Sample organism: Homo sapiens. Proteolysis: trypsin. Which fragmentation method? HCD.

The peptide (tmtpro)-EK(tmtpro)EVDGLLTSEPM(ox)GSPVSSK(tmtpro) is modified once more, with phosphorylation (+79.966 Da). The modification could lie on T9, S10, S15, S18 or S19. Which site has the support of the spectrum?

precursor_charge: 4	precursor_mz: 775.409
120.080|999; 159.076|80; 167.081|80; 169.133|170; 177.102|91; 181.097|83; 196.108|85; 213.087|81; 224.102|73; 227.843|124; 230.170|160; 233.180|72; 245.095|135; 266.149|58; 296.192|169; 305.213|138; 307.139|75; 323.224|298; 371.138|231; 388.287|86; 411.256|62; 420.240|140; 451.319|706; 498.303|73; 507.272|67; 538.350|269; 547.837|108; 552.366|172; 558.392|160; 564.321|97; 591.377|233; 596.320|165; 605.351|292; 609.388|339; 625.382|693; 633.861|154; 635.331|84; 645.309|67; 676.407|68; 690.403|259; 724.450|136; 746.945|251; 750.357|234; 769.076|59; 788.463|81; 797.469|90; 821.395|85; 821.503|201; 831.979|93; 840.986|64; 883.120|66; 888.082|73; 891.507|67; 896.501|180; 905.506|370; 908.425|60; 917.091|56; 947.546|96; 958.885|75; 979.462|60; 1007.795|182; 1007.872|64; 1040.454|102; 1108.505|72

The site is S15, and the peptide is written (tmtpro)-EK(tmtpro)EVDGLLTSEPM(ox)GS(ph)PVSSK(tmtpro). On the basis of y3 at 625.382, y4 at 724.450 and y5 at 821.503, the site that fits is S15, not S18. The observation of y2 at 538.350, y3 at 625.382 and y5 at 821.503 is consistent with S15 and inconsistent with S19. Ion evidence (y9^2 at 645.309, b10^2 at 840.986 and b11^2 at 905.506) fits S15, not S10.

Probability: 0.99
Annotation:
mz,ion
451.319,y1
625.382,y3
905.506,b11^2
605.351,b5^2
538.350,y2
690.403,b7^2
746.945,b8^2
821.503,y5
896.501,b11-H2O^2
596.320,y9-H3PO4^2
633.861,b6^2
305.213,whole tag
724.450,y4
245.095,PM(ox) internal
547.837,b4^2
947.546,y7-H3PO4
831.979,b10-H2O^2
797.469,b9^2
788.463,b9-H2O^2
498.303,b3^2
645.309,y9^2
840.986,b10^2
411.256,y5^2